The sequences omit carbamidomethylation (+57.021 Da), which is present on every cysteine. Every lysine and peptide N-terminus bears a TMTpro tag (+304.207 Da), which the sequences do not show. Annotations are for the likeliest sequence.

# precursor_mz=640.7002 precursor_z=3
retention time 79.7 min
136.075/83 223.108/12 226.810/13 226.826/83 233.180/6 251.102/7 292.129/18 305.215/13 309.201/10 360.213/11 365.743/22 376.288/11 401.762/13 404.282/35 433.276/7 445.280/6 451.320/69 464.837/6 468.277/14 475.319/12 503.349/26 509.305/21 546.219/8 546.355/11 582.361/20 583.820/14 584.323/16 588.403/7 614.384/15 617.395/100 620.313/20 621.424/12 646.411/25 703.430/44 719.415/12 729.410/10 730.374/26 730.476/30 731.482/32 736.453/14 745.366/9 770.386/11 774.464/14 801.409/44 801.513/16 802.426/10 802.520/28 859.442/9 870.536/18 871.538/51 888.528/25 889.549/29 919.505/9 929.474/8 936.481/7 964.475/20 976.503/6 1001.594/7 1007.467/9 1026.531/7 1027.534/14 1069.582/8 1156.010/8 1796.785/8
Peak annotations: intact tag at 305.215; y3++ at 360.213; b1 at 433.276; y1 at 451.320; b2 at 546.355; y2 at 582.361; y3 at 719.415; b4 at 774.464; b5 at 888.528; y5 at 919.505; b6 at 1001.594
Candidates:
* QLLDNIAEHMK, high
Calculated monoisotopic mass: 1919.0796 Da
Mass error: -0.4 ppm
Bond coverage: 8 of 10
Observed mass: 1919.079 Da
Order not fixed by the main ion series: L3-D4, A7-E8

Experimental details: Sample organism: Bdellovibrio bacteriovorus HD100. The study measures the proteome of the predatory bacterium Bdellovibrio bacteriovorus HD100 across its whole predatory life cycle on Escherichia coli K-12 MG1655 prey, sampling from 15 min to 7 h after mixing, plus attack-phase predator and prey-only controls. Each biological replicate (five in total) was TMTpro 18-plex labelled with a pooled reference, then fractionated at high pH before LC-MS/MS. The sample: strain: HD100 and K-12 MG1655; material: cell pellet; genotype: wild type; medium: Ca/HEPES buffer. Cleavage enzyme: trypsin. The peptides were measured on Orbitrap Fusion Lumos.